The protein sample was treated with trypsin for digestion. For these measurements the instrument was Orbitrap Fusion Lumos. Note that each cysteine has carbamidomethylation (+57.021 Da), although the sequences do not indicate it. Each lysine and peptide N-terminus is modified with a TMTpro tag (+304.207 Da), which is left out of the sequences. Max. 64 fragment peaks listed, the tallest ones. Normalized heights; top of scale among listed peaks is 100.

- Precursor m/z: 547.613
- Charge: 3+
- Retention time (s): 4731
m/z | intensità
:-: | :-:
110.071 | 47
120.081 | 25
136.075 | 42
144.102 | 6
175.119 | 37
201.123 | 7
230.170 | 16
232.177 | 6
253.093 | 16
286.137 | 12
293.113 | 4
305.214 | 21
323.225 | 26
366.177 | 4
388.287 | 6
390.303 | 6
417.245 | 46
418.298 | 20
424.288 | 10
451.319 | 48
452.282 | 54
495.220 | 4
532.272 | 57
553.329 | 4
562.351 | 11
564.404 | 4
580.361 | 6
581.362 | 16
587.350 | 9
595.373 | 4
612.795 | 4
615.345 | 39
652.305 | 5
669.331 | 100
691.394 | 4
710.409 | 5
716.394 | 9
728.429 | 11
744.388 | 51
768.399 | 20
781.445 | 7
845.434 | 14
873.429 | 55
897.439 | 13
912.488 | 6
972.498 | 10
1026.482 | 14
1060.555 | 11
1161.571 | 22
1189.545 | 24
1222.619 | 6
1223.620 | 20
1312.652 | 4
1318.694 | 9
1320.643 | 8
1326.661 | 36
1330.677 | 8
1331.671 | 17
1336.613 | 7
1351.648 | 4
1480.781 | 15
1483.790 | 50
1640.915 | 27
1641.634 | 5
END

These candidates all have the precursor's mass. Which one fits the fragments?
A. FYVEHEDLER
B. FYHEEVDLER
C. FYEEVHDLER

FYEEVHDLER, listed as C. The number of matched b and y ions is 9 for A, 9 for B and 14 for C.

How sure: confident
Assignments: immonium H at 110.071; immonium F at 120.081; immonium Y at 136.075; y1 at 175.119; int(HD) at 253.093; int(YE) at 293.113; intact tag at 305.214; int(EVH) at 366.177; y3 at 417.245; a1 at 424.288; b1 at 452.282; int(EEVH) at 495.220; y4 at 532.272; a2 at 587.350; b7 2+ at 612.795; b2 at 615.345; y5-NH3 at 652.305; y5 at 669.331; a3 at 716.394; b3 at 744.388; y6 at 768.399; a4 at 845.434; b4 at 873.429; y7 at 897.439; b5 at 972.498; y8 at 1026.482; y9 at 1189.545